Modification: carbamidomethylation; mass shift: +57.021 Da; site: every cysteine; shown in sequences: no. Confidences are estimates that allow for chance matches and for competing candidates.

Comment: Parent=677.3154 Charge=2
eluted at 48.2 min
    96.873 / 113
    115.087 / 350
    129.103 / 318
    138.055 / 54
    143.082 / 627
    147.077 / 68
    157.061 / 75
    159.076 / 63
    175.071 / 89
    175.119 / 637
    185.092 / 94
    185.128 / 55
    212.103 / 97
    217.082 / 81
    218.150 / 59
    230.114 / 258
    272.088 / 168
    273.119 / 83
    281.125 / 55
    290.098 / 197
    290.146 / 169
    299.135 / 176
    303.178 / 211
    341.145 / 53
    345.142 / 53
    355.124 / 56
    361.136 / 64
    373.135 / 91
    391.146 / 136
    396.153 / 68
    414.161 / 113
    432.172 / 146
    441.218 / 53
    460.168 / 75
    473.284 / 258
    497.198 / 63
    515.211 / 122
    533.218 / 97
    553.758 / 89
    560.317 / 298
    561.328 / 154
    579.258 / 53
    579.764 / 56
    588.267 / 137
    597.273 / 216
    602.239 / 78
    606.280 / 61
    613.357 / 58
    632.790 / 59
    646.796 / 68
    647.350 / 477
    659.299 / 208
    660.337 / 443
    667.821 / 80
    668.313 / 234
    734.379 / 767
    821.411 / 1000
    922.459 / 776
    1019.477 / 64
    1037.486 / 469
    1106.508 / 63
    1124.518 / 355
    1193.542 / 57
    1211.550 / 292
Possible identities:
#1 AASSDTSSSSGLQR, probability 99%
Mods: none | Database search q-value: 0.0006
Annotated peaks:
175.119: y1
303.178: y2
473.284: y4
560.317: y5
647.350: y6
734.379: y7
821.411: y8
922.459: y9
1037.486: y10
1124.518: y11
1211.550: y12
606.280: y12(2+)
143.082: b2
230.114: b3
432.172: b5
533.218: b6
1019.477: y10-H2O
1106.508: y11-H2O
553.758: y11-H2O(2+)
1193.542: y12-H2O
597.273: y12-H2O(2+)
632.790: y13-H2O(2+)
212.103: b3-H2O
299.135: b4-H2O
414.161: b5-H2O
515.211: b6-H2O
602.239: b7-H2O
115.087: a2
668.313: p-H2O(2+)
147.077: internal SS-CO
157.061: internal SS-H2O
159.076: internal AS
175.071: internal SS
217.082: internal DT
272.088: internal SSD-H2O
290.098: internal SSD
361.136: internal ASSD
391.146: internal SSDT

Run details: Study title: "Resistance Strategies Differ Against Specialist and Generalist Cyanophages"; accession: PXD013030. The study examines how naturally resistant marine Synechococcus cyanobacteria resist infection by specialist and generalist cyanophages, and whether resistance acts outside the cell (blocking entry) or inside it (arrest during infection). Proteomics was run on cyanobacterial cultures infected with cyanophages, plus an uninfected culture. The sample: organism: Synechococcus; treatment: cyanophage infection. Proteolytic enzyme: trypsin. Spectra from Q Exactive, fragmentation method HCD.